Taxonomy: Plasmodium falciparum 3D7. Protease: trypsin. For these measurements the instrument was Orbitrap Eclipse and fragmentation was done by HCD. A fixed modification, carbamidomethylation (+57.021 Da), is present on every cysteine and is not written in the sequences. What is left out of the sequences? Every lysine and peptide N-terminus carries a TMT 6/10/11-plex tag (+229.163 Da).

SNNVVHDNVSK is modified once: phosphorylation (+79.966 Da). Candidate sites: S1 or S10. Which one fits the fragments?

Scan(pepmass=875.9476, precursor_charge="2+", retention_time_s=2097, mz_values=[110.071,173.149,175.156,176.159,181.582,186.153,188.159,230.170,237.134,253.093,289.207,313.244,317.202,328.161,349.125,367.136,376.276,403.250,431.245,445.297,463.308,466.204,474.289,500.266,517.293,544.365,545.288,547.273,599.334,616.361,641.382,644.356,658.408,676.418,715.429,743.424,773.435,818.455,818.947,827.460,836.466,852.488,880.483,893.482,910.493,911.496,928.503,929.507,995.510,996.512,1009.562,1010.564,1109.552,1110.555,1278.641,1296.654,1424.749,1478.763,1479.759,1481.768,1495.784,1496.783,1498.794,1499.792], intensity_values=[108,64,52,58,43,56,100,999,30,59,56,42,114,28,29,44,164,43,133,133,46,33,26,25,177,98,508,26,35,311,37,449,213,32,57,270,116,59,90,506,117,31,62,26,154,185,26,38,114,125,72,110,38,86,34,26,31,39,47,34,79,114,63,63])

S10 fits b3 at 545.288, b4 at 644.356 and b5 at 743.424; the alternative, S1, fails to. The position is S10, as in SNNVVHDNVS(ph)K.

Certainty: 99%
Peak identities: 230.170 whole tag; 545.288 b3; 644.356 b4; 616.361 a4; 743.424 b5; 658.408 y4-H3PO4; 517.293 a3; 376.276 y1; 910.493 y6-H3PO4; 445.297 y2-H3PO4; 431.245 b2; 996.512 b7 isotope; 773.435 y5-H3PO4; 995.510 b7; 317.202 b1; 110.071 Imm-H; 544.365 y3-H3PO4; 1009.562 y7-H3PO4; 880.483 b6; 253.093 int HD; 715.429 a5; 289.207 a1; 367.136 int HDN; 403.250 a2; 1109.552 b8; 466.204 int VHDN; 852.488 a6; 237.134 int VH; 328.161 int NNV